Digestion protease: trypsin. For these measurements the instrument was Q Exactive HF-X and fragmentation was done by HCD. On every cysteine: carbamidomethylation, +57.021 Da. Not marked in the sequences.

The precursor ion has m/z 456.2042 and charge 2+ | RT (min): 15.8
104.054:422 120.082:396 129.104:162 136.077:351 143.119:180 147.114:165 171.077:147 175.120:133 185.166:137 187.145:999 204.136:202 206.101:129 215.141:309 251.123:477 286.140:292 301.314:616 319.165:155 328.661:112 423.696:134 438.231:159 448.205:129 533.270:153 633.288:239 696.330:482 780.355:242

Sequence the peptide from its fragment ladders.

Precursor (2+) at m/z 456.2042: neutral mass 910.394 Da.

Reading the y ions from the C-terminus, with water plus a proton (19.018) as the start:
y1 147.114: +128.096 = K
y2 204.136: +57.022 = G
y3 319.165: +115.029 = possibly D
y4 448.205: +129.040 = E
y6 633.288: +185.083 = possibly A + N, or G + Q (order not shown)
y7 780.355: +147.067 = F
From the last y ion to the intact peptide (MH+): 131.05 = M

These singly charged ions give only part of the sequence: MF<185.083>E<115.029>GK.

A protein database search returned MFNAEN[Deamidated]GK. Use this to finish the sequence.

185.083 = NA (calculated 185.080)
115.029 = N[Deamidated] (calculated 115.027)
Total: 910.385 Da calculated, 910.394 Da from the precursor.

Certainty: secure, 99%
Matched peaks:
m/z 147.11: y1
m/z 204.14: y2
m/z 319.17: y3
m/z 448.21: y4
m/z 633.29: y6
m/z 780.36: y7
m/z 129.10: y1-H2O
m/z 251.12: a2
m/z 104.05: immonium M
m/z 120.08: immonium F